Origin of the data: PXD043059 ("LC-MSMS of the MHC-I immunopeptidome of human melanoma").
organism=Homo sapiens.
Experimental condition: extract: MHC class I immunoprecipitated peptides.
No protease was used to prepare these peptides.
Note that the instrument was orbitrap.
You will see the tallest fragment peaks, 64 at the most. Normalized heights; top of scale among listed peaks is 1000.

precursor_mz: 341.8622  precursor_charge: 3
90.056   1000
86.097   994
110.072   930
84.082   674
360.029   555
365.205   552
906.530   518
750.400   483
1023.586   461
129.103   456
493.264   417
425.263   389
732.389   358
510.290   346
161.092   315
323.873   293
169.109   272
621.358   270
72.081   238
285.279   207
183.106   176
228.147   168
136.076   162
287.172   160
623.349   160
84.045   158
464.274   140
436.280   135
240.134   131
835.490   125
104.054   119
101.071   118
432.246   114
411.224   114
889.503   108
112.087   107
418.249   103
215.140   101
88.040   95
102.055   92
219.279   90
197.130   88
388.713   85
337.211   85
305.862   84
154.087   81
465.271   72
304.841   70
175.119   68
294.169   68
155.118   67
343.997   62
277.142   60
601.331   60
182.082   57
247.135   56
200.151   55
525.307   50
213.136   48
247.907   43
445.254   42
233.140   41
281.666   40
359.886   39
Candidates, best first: {"RAHQKELAA": "confident, 99%"}
Modified residues: none; Molecular formula: C43H74N16O13; Calculated monoisotopic mass: 1022.5621 Da; Precursor error: +2.6 ppm; Matched intensity: 52%; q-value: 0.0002; From protein: FACT complex subunit SPT16 (SUPT16H, Q9Y5B9); Residues: 475-483; Taxon: Homo sapiens; Order not shown by the fragments: R1-A2
Peak identities: 90.056 y1, 161.092 y2, 228.147 b2, 365.205 b3, 183.106 b3 2+, 493.264 b4, 247.135 b4 2+, 621.358 b5, 750.400 b6, 432.246 b7 2+, 732.389 b6-H2O, 200.151 a2, 337.211 a3, 465.271 a4, 84.045 imm E-H2O, 84.082 imm K-NH3, 86.097 imm L/I, 101.071 imm Q, 102.055 imm E, 110.072 imm H, 112.087 imm R-NH3